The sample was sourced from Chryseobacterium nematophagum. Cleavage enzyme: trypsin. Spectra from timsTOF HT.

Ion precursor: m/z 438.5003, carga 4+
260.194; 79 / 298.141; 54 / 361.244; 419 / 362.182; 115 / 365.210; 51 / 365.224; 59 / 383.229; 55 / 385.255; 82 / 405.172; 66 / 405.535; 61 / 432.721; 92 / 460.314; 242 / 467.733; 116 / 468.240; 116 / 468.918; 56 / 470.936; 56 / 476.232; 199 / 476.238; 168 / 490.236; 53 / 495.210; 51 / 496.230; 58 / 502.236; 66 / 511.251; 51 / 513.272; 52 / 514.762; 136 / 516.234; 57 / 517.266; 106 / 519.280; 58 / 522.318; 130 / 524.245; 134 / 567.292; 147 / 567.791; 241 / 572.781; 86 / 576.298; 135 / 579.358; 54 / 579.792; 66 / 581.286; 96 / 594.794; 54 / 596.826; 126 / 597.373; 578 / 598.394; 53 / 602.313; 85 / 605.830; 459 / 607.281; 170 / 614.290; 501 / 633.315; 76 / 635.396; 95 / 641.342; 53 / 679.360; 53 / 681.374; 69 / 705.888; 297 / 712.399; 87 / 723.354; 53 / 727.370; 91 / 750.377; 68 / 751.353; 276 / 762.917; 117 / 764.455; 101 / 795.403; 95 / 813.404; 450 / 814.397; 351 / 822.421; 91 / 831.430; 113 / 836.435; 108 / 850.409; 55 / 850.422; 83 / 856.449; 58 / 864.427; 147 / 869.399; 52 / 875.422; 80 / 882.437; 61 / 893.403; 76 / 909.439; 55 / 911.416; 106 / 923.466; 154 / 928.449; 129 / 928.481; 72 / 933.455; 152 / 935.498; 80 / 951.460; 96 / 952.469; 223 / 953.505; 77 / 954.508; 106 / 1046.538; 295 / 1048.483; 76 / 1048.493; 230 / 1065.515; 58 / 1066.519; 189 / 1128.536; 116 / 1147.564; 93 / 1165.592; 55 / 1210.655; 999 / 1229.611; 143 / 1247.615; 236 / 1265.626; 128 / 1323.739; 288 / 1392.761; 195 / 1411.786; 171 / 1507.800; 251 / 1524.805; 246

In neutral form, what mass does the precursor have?
1749.972 Da, calculated as (m/z − 1.00728) × 4.

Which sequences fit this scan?
LLNSITRPGSDHVTLK (prob. 99%)

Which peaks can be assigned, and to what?
260.19 = y_2+, 361.24 = y_3+, 460.31 = y_4+, 579.36 = y_5-H2O+, 596.83 = y_11-H2O++, 597.37 = y_5+, 605.83 = y_11++, 705.89 = y_13++, 712.40 = y_6+, 762.92 = y_14++, 856.45 = y_8+, 935.50 = y_9-H2O+, 953.51 = y_9+, 1210.66 = y_11+, 1323.74 = y_12+, 1392.76 = y_13-H2O+, 1507.80 = y_14-NH3+, 1524.81 = y_14+